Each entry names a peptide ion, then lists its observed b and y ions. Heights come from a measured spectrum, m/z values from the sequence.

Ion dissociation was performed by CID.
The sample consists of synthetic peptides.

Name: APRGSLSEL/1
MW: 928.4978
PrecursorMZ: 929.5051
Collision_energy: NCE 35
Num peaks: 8
325.198 35 b3
382.220 24 b4
469.252 35 b5
582.336 47 b6
669.368 106 b7
761.415 540 y7
798.410 999 b8
858.468 47 y8

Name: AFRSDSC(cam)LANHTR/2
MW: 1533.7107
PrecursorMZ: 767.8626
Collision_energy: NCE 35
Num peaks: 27
276.167 12 y2
375.214 74 b3
412.671 25 b7++
413.226 111 y3
462.246 25 b4
469.213 12 b8++
527.268 259 y4
537.243 12 y9++
577.273 900 b5
580.759 49 y10++
598.306 86 y5
630.283 99 b11++
658.810 86 y11++
680.807 49 b12++
711.390 234 y6
732.344 49 y12++
824.336 25 b7
871.420 123 y7
937.420 25 b8
958.452 999 y8
1008.457 74 b9
1073.479 74 y9
1122.500 111 b10
1160.511 222 y10
1259.559 62 b11
1316.612 62 y11
1360.606 62 b12

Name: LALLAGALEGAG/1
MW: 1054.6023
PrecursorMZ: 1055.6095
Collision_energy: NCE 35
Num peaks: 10
539.355 20 b6
574.283 20 y7
610.392 90 b7
645.320 20 y8
723.476 140 b8
758.404 20 y9
852.519 360 b9
871.488 30 y10
909.540 230 b10
980.578 999 b11

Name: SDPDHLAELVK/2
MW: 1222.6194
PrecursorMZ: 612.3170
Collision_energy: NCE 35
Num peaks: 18
359.265 30 y3
405.248 80 y7++
462.761 20 y8++
488.308 20 y4
489.730 10 b9++
511.287 999 y9++
552.205 10 b5
559.345 60 y5
568.801 30 y10++
665.289 20 b6
672.429 50 y6
736.326 10 b7
809.488 60 y7
865.369 30 b8
924.515 20 y8
978.453 30 b9
1021.568 50 y9
1077.521 60 b10

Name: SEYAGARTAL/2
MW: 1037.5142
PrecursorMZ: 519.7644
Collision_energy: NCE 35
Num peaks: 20
203.139 60 y2
217.082 350 b2
294.677 10 y6++
304.187 50 y3
380.145 460 b3
411.727 579 y8++
418.698 40 b8++
451.182 360 b4
454.217 999 b9++
460.288 230 y4
476.248 170 y9++
508.204 170 b5
531.325 130 y5
579.241 90 b6
588.346 689 y6
659.383 519 y7
735.342 150 b7
822.447 569 y8
836.390 110 b8
907.427 240 b9